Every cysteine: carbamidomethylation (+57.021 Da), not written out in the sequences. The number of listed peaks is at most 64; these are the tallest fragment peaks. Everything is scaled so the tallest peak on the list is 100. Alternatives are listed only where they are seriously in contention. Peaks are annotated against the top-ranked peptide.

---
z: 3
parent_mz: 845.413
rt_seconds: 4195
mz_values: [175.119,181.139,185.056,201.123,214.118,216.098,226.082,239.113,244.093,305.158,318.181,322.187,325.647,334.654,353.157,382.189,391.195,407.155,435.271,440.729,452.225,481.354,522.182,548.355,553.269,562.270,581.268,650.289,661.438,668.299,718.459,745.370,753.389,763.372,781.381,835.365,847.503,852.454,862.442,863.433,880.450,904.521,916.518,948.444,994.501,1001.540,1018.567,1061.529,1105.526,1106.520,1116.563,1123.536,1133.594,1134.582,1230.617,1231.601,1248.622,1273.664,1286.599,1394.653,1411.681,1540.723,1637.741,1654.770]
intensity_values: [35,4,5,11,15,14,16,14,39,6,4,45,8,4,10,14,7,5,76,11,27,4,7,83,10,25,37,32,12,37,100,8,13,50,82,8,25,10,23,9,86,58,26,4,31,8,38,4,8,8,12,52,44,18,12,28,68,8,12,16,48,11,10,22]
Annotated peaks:
- y1, 175.119
- y2, 322.187
- y3, 435.271
- y4, 548.355
- y5, 661.438
- y6, 718.459
- y7, 847.503
- y8, 904.521
- y9, 1018.567
- y10, 1133.594
- y11, 1248.622
- y12, 1411.681
- y13, 1540.723
- y14, 1654.770
- b2, 239.113
- b3, 353.157
- b4, 452.225
- b5, 581.268
- b6, 668.299
- b6 2+, 334.654
- b7, 781.381
- b7 2+, 391.195
- b8, 880.450
- b8 2+, 440.729
- b9, 994.501
- b10, 1123.536
- b10 2+, 562.270
- b11, 1286.599
- y2-NH3, 305.158
- y9-NH3, 1001.540
- y10-NH3, 1116.563
- y11-H2O, 1230.617
- y11-NH3, 1231.601
- y12-NH3, 1394.653
- y14-NH3, 1637.741
- b6-H2O, 650.289
- b6-H2O 2+, 325.647
- b7-H2O, 763.372
- b7-H2O 2+, 382.189
- b8-H2O, 862.442
- b10-H2O, 1105.526
- b10-NH3, 1106.520
- b10-H2O 2+, 553.269
- a7, 753.389
- a8, 852.454
- int. SL, 201.123
- int. NV, 214.118
- int. TN, 216.098
- int. NE-H2O, 226.082
- int. NE, 244.093
- int. NEY, 407.155
- int. NEYD, 522.182
Top candidate: HTNVESLVNEYDDNGEGIILFR (almost certain, 99%)
Modifications: none | Chemical formula: C110H168N30O39 | Calculated monoisotopic mass: 2533.2085 Da | Backbone bonds with an ion: 20 of 21 | Source protein: Protein disulfide-isomerase A3 (PDIA3, P30101) | Organism: Homo sapiens

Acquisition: Sample from Homo sapiens. Sample details: strain: HCA2-hTert; material: primary fibroblasts; genotype: ATG7 knockout; treatment: heavy SILAC labeling (13C6 Arg, 13C6 Lys); time: 2 days of labeling; medium: SILAC MEM with 15% dialyzed FBS; setting: confluent quiescent culture. Fragmented using HCD.